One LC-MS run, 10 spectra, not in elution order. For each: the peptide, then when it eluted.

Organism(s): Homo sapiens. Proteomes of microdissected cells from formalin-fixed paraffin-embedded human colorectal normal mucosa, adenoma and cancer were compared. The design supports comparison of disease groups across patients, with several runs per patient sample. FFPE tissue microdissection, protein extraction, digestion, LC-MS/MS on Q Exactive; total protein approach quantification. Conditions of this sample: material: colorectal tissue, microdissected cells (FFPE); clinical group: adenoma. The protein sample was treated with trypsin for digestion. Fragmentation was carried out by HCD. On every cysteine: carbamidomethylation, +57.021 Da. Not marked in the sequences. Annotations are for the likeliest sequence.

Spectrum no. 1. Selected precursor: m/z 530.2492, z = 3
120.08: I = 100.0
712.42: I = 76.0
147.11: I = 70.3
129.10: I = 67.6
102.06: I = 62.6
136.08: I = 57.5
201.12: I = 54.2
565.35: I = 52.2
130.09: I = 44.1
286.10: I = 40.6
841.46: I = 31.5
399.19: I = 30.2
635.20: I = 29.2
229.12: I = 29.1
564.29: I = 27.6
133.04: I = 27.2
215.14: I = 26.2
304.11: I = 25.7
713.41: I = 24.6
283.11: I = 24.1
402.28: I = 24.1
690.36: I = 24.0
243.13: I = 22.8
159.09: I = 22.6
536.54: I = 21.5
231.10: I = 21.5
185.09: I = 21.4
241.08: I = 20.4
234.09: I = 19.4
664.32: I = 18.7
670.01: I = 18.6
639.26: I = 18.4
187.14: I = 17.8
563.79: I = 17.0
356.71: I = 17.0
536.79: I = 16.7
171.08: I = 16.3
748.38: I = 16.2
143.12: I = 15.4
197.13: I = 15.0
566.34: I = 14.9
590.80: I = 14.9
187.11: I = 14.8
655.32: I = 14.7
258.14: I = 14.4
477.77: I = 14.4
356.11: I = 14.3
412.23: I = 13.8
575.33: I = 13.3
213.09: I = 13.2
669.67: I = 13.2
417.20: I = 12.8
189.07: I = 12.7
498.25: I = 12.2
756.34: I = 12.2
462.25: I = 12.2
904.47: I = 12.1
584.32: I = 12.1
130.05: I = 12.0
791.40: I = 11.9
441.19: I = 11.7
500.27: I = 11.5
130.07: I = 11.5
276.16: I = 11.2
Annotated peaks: Imm-E at 102.06, Imm-F at 120.08, y1-H2O+ at 129.10, y1-NH3+ at 130.09, a1+ at 133.04, Imm-Y at 136.08, y1+ at 147.11, a2+ at 234.09, y5++ at 356.71, y3+ at 402.28, y6-H2O++ at 412.23, y7++ at 477.77, y4+ at 565.35, y9-H2O++ at 590.80, b5+ at 635.20, y10-H2O++ at 655.32, y10++ at 664.32, y5+ at 712.42, y6+ at 841.46
Best hit: CTEEDLEFYVRK, 0.99
Recorded at 104.4 min

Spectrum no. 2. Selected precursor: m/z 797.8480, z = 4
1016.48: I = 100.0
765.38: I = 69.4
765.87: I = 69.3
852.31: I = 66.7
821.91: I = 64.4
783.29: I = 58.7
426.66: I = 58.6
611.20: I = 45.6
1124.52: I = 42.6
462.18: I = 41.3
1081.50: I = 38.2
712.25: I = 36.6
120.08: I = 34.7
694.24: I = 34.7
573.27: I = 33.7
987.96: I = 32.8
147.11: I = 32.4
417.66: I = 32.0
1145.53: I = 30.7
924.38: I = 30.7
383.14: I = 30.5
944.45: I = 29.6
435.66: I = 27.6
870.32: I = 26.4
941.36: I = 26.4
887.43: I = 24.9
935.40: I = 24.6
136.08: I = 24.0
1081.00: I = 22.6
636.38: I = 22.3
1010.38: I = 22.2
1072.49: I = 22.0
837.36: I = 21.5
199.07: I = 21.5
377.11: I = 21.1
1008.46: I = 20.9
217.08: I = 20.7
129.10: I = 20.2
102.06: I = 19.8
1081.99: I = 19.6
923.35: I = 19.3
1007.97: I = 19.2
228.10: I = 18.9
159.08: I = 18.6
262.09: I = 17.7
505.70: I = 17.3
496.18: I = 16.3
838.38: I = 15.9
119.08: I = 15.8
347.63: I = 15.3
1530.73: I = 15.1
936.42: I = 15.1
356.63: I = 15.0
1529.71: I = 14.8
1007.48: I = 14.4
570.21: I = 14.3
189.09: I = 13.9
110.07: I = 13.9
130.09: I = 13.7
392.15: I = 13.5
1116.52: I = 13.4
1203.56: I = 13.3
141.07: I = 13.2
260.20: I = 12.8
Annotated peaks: Imm-E at 102.06, Imm-H at 110.07, Imm-F at 120.08, y1-H2O+ at 129.10, y1-NH3+ at 130.09, Imm-Y at 136.08, internal AS-H2O at 141.07, y1+ at 147.11, internal AS at 159.08, internal DT-CO at 189.09, internal DT-H2O at 199.07, internal DT at 217.08, y2+ at 260.20, b6-H2O++ at 347.63, b6++ at 356.63, b7-H2O++ at 383.14, b7++ at 392.15, b8-H2O++ at 426.66, b8++ at 435.66, b9-H2O++ at 462.18, b4+ at 496.18, b10-H2O++ at 505.70, b11-H2O++ at 570.21, b5+ at 611.20, y5+ at 636.38, b6-H2O+ at 694.24, b6+ at 712.25, b7+ at 783.29, y14++ at 821.91, b8-H2O+ at 852.31, b8+ at 870.32, y15++ at 887.43, b9-H2O+ at 923.35, b9+ at 941.36, y16++ at 944.45, y17++ at 987.96, y18-NH3++ at 1007.97, b10-H2O+ at 1010.38, y18++ at 1016.48, y19-NH3++ at 1072.49, y19++ at 1081.00, y19++ M+1 at 1081.50, y20++ at 1124.52, y22++ at 1203.56, y13+ at 1529.71, y13+ M+1 at 1530.73
Best hit: HDNEDTASASEGSNMIGTEETNFDRGYIK, 0.99
Recorded at 120.9 min

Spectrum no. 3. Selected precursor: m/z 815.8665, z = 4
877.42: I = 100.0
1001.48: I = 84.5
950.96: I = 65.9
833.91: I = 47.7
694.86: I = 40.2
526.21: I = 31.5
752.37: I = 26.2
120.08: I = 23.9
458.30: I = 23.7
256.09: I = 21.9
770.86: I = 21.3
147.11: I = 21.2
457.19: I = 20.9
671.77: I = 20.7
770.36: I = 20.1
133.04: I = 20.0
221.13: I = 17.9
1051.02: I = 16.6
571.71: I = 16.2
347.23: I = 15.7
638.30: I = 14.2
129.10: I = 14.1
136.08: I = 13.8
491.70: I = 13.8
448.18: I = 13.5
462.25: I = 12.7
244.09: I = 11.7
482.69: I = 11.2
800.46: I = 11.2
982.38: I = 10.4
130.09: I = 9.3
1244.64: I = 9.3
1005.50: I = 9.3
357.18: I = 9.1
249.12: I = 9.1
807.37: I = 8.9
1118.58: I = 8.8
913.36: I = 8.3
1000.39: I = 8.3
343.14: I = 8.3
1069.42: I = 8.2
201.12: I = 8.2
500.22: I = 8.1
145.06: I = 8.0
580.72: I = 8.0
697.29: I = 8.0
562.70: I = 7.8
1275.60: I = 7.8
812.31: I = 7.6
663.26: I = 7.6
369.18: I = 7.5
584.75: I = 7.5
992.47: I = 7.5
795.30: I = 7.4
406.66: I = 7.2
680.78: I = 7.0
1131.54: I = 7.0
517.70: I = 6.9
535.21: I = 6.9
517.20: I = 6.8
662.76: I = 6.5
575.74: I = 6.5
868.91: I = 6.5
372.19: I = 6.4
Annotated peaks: Imm-F at 120.08, y1-H2O+ at 129.10, y1-NH3+ at 130.09, Imm-C(cam) at 133.04, Imm-Y at 136.08, internal SG at 145.06, y1+ at 147.11, internal VT at 201.12, internal TF-CO at 221.13, internal TF at 249.12, y3+ at 347.23, b8++ at 406.66, b9-H2O++ at 448.18, b9++ at 457.19, y4+ at 462.25, b10-H2O++ at 491.70, b11-H2O++ at 571.71, b11++ at 580.72, b13-H2O++ at 671.77, b13++ at 680.78, y14++ at 694.86, b7+ at 697.29, y15++ at 752.37, b8+ at 812.31, y16++ at 833.91, y17-NH3++ at 868.91, y17++ at 877.42, b9+ at 913.36, y18++ at 950.96, b10-H2O+ at 982.38, y19-H2O++ at 992.47, b10+ at 1000.39, y19++ at 1001.48, y10+ at 1005.50, y20++ at 1051.02, y11+ at 1118.58
Best hit: QAHDSGTDTSCVTFSYDGNVLASRGGDDSLK, 0.99
Recorded at 123.0 min

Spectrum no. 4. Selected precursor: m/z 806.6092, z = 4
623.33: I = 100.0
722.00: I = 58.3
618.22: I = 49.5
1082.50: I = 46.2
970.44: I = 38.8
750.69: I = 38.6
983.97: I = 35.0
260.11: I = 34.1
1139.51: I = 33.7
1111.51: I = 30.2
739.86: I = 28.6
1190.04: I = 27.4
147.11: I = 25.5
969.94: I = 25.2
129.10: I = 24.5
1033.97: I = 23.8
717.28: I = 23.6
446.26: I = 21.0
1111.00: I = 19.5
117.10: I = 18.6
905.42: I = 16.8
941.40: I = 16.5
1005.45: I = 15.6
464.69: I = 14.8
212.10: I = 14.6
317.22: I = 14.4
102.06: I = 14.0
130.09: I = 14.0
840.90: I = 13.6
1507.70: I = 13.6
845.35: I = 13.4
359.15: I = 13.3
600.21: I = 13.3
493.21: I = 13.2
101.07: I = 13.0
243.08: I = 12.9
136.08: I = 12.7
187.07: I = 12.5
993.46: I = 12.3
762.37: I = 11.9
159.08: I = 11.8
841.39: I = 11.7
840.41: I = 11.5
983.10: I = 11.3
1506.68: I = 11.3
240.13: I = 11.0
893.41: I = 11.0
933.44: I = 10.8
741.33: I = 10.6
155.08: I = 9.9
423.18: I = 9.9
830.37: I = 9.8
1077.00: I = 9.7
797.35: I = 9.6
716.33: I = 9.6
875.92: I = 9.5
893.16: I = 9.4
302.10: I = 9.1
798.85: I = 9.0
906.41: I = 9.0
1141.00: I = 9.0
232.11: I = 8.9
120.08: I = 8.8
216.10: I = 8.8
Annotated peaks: Imm-Q at 101.07, Imm-E at 102.06, y1-H2O+ at 129.10, y1-NH3+ at 130.09, y1+ at 147.11, internal GP at 155.08, internal TG at 159.08, internal EG at 187.07, internal GGP at 212.10, internal TGG at 216.10, a2+ at 232.11, b2+ at 260.11, internal DEG at 302.10, y3+ at 317.22, y4+ at 446.26, b6-H2O+ at 600.21, b6+ at 618.22, b7+ at 717.28, y20+++ at 722.00, y7+ at 762.37, y15++ at 840.90, b8+ at 845.35, y16++ at 905.42, y17++ at 969.94, y17++ M+1 at 970.44, y18++ at 1005.45, y19++ at 1033.97, y20++ at 1082.50, y21++ at 1111.00, y21++ M+1 at 1111.51, y22++ at 1139.51, y23++ at 1190.04
Best hit: VCAGDDVQTGGPGAEEMRINSSTENSDEGLK, 0.99
Recorded at 102.0 min

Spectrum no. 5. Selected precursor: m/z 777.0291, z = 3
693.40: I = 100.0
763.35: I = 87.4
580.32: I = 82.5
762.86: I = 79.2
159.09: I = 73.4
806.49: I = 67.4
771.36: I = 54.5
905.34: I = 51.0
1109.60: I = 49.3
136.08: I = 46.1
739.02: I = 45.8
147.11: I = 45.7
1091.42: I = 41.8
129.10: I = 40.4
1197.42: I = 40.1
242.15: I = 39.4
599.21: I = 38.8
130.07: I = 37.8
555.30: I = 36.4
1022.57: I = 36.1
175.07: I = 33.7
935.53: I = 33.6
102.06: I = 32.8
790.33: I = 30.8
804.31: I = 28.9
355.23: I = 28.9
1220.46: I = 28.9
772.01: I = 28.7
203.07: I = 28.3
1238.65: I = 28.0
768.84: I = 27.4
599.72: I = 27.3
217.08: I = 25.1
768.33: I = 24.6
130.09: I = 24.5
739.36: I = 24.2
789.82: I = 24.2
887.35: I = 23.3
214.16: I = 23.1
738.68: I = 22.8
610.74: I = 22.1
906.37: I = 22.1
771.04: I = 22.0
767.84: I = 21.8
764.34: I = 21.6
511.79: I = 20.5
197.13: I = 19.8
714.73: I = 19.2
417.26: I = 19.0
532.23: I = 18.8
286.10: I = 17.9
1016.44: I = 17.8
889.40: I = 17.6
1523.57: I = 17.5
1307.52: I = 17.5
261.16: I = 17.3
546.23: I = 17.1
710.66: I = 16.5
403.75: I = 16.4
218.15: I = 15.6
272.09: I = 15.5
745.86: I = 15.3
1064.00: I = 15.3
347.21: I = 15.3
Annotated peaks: Imm-E at 102.06, y1-H2O+ at 129.10, y1-NH3+ at 130.09, Imm-Y at 136.08, y1+ at 147.11, Imm-W at 159.09, a2+ at 175.07, b2+ at 203.07, internal ES at 217.08, y2+ at 261.16, b3-H2O+ at 272.09, y5++ at 347.21, y6++ at 403.75, y3+ at 417.26, y8++ at 511.79, b9++ at 546.23, y9++ at 555.30, y4+ at 580.32, b10++ at 610.74, y5+ at 693.40, y18+++ at 738.68, y18+++ M+1 at 739.02, p-H2O+++ at 771.04, p-NH3+++ at 771.36, b7+ at 804.31, y6+ at 806.49, b8-H2O+ at 887.35, b8+ at 905.34, y7+ at 935.53, y8+ at 1022.57, y17++ at 1064.00, b9+ at 1091.42, y9+ at 1109.60, b10+ at 1220.46, y10+ at 1238.65, b11+ at 1307.52, b13+ at 1523.57
Best hit: DSSDDRQTWESSEILYRNK, 0.99
Recorded at 103.1 min

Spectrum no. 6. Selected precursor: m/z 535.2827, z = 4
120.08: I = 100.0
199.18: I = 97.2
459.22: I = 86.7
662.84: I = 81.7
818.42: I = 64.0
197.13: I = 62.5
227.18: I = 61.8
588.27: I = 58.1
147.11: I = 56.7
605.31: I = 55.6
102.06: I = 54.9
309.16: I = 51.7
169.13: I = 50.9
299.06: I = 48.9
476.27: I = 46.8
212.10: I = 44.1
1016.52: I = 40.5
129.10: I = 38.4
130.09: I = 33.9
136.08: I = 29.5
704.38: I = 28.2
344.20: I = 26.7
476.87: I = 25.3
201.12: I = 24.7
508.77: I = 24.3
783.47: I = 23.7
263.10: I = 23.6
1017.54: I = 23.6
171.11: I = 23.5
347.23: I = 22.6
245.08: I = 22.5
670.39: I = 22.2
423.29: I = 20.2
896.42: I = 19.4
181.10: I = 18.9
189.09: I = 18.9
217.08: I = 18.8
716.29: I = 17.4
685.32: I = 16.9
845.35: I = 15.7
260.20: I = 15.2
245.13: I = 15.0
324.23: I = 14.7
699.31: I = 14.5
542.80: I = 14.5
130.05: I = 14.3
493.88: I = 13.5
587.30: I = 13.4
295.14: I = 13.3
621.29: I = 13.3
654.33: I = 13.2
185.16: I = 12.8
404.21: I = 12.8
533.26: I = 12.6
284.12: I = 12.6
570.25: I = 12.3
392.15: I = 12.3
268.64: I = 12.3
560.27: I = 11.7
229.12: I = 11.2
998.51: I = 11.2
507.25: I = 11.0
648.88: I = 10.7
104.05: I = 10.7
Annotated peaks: Imm-E at 102.06, Imm-F at 120.08, y1-H2O+ at 129.10, y1-NH3+ at 130.09, y1+ at 147.11, internal PV-CO at 169.13, internal ES-CO at 189.09, internal PV at 197.13, a2+ at 199.18, internal SL at 201.12, internal PN at 212.10, internal ES at 217.08, b2+ at 227.18, internal VE at 229.12, internal DE at 245.08, y2+ at 260.20, internal FD at 263.10, internal PPN at 309.16, b3+ at 324.23, internal PVF at 344.20, y3+ at 347.23, internal FDE at 392.15, b4+ at 423.29, internal PVFD at 459.22, y4+ at 476.27, internal PPNPT at 507.25, y9++ at 508.77, y5-H2O+ at 587.30, internal PVFDE at 588.27, y5+ at 605.31, y12-NH3++ at 654.33, y12++ at 662.84, internal PVFDEP at 685.32, y6+ at 704.38, y7+ at 818.42, y9-H2O+ at 998.51, y9+ at 1016.52
Best hit: ILPVFDEPPNPTNVEESLK, 0.99
Recorded at 182.5 min

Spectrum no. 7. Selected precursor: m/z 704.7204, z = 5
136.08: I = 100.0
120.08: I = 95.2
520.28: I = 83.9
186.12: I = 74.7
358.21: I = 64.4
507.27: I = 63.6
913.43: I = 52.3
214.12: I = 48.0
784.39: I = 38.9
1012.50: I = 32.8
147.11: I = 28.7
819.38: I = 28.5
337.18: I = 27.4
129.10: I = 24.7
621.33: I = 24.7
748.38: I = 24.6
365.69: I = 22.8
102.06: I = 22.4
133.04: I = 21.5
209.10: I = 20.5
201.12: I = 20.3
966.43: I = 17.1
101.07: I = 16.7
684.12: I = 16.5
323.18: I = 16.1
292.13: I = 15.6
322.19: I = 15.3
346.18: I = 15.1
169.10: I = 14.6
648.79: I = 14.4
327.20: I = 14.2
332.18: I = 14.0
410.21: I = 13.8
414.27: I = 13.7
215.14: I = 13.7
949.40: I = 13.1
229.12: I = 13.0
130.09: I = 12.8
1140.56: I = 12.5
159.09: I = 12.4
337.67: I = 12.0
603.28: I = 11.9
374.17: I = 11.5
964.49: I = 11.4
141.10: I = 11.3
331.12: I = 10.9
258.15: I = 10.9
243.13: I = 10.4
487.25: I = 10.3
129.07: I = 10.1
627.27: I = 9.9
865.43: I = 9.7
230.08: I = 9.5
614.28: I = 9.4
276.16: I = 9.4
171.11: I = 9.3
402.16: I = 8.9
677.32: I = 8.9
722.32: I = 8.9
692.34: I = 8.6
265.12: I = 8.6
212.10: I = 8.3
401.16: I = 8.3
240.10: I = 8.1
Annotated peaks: Imm-Q at 101.07, Imm-E at 102.06, Imm-F at 120.08, internal GA at 129.07, y1-H2O+ at 129.10, y1-NH3+ at 130.09, Imm-C(cam) at 133.04, Imm-Y at 136.08, y1+ at 147.11, internal VT at 201.12, b2+ at 209.10, internal NP at 212.10, internal VE at 229.12, internal DN at 230.08, y2-H2O+ at 258.15, internal TY at 265.12, y2+ at 276.16, internal YQ at 292.13, b3+ at 322.19, internal TDN at 331.12, b7-H2O++ at 337.18, b7++ at 346.18, b8-H2O++ at 365.69, internal PFE at 374.17, internal TDNA at 402.16, b9++ at 410.21, b5+ at 507.27, y4+ at 520.28, y5+ at 621.33, b13++ at 648.79, b14++ at 722.32, b8+ at 748.38, y6+ at 784.39, y7+ at 913.43, y8+ at 1012.50, y9+ at 1140.56
Best hit: AHIANPSGASTECFVTDNADGTYQVEYTPFEK, 0.99
Recorded at 149.3 min

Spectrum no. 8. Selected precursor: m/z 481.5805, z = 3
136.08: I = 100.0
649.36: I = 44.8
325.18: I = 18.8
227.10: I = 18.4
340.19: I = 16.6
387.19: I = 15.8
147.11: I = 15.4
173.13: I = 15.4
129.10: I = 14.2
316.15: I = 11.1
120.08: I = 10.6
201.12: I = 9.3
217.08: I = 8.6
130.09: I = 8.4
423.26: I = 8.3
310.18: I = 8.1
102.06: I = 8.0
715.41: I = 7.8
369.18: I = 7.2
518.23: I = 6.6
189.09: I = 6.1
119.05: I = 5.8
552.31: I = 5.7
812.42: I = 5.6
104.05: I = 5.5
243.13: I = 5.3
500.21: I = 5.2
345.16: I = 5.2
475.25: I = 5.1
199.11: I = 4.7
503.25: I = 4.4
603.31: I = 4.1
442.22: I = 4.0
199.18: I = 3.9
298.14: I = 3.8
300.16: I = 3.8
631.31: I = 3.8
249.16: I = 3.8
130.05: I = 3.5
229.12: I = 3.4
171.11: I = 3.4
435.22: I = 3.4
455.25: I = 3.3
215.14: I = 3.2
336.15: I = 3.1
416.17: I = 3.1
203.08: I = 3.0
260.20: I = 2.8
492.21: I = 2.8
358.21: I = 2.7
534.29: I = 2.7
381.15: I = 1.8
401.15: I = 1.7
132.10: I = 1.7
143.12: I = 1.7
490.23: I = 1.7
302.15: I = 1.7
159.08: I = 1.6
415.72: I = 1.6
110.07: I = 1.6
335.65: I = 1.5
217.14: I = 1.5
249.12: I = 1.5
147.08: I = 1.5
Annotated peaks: Imm-E at 102.06, Imm-M at 104.05, y1-H2O+ at 129.10, y1-NH3+ at 130.09, Imm-Y at 136.08, internal VA-CO at 143.12, y2-NH3++ at 147.08, y1+ at 147.11, internal VA at 171.11, a2+ at 189.09, internal PE-CO at 199.11, internal EV-CO at 201.12, internal AM at 203.08, internal EL-CO at 215.14, b2+ at 217.08, internal PE at 227.10, internal EV at 229.12, internal EL at 243.13, b3-H2O+ at 298.14, internal EVA at 300.16, internal VAM at 302.15, y2+ at 310.18, b3+ at 316.15, y5++ at 325.18, internal PEL at 340.19, b4-H2O+ at 369.18, b4+ at 387.19, y3+ at 423.26, a5+ at 490.23, b5-H2O+ at 500.21, internal LYPE at 503.25, b5+ at 518.23, y4-H2O+ at 534.29, y4+ at 552.31, b6+ at 631.31, y5+ at 649.36, y6+ at 812.42
Best hit: SEVAMLYPELYK, 0.99
Recorded at 146.3 min

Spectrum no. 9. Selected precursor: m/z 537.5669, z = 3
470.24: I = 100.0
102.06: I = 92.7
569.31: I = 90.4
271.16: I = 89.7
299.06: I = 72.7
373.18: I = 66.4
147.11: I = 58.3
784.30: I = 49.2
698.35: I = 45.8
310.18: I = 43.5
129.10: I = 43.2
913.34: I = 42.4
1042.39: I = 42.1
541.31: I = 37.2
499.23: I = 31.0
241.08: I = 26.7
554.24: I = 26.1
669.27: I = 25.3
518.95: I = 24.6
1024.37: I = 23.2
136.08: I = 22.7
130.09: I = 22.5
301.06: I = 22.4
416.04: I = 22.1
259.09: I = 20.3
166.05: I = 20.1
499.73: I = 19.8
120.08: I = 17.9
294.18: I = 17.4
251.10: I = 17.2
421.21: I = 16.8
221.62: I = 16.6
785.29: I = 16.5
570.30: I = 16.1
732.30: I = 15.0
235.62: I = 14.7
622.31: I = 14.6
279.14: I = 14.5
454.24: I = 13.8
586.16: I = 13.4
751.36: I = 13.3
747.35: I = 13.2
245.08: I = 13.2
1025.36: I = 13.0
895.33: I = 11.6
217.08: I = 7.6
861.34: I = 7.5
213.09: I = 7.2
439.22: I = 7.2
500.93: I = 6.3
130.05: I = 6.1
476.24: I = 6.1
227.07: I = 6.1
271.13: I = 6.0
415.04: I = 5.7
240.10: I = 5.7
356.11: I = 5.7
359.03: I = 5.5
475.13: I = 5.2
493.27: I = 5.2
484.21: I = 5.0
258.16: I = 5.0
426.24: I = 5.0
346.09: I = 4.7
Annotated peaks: Imm-E at 102.06, y1-H2O+ at 129.10, y1-NH3+ at 130.09, Imm-Y at 136.08, y1+ at 147.11, internal DP at 213.09, internal ED-CO at 217.08, internal ED-H2O at 227.07, b4++ at 235.62, internal EE-H2O at 241.08, internal ED at 245.08, b2+ at 258.16, internal EE at 259.09, y2+ at 310.18, b3+ at 373.18, y3-H2O+ at 421.21, y3+ at 439.22, b4+ at 470.24, internal EDDD at 475.13, a5+ at 541.31, y4+ at 554.24, b5+ at 569.31, y5+ at 669.27, b6+ at 698.35, y6+ at 784.30, y7-H2O+ at 895.33, y7+ at 913.34, y8-H2O+ at 1024.37, y8-NH3+ at 1025.36, y8+ at 1042.39
Best hit: TRDPVEEDDDEYK, 0.99
Recorded at 48.0 min

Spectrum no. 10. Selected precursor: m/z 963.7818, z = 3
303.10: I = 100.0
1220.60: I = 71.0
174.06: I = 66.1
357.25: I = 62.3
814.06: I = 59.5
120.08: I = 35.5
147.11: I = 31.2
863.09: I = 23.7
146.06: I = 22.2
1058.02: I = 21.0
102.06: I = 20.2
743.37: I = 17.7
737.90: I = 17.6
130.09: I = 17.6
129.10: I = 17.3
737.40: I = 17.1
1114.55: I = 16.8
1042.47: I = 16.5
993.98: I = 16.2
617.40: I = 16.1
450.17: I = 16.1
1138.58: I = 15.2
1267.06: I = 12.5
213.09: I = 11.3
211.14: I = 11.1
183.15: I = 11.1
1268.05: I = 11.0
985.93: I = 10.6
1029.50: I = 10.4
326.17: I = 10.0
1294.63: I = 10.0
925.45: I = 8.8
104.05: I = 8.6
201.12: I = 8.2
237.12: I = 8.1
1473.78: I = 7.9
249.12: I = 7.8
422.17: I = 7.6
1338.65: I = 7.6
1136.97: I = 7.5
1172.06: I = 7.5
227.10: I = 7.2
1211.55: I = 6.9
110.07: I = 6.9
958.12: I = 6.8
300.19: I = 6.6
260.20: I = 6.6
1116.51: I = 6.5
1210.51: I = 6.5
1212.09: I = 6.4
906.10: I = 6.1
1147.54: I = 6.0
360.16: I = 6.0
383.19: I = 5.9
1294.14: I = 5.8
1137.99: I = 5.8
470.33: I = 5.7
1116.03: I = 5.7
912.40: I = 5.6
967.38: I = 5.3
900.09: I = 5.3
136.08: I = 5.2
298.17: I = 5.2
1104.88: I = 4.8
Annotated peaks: Imm-E at 102.06, Imm-M at 104.05, Imm-H at 110.07, Imm-F at 120.08, y1-H2O+ at 129.10, y1-NH3+ at 130.09, a1+ at 146.06, y1+ at 147.11, b1+ at 174.06, internal LP-CO at 183.15, internal LP at 211.14, internal PD at 213.09, internal EP at 227.10, y2+ at 260.20, b2+ at 303.10, internal PDL at 326.17, y3+ at 357.25, internal FPD at 360.16, internal PDLG at 383.19, a3+ at 422.17, b3+ at 450.17, y4+ at 470.33, y5+ at 617.40, y12++ at 737.40, y12++ M+1 at 737.90, y21+++ at 814.06, y22+++ at 863.09, y23+++ at 906.10, y15++ at 925.45, p-NH3+++ at 958.12, y16++ at 993.98, y17++ at 1029.50, y18++ at 1058.02, y19++ at 1114.55, b19++ at 1136.97, y20++ at 1172.06, b20++ at 1210.51, y21-NH3++ at 1212.09, y21++ at 1220.60, b21++ at 1267.06, y22++ at 1294.14, y12+ at 1473.78
Best hit: [+42.0106]-MEFPDLGAHCSEPSCQRLDFLPLK, 0.99
Recorded at 208.0 min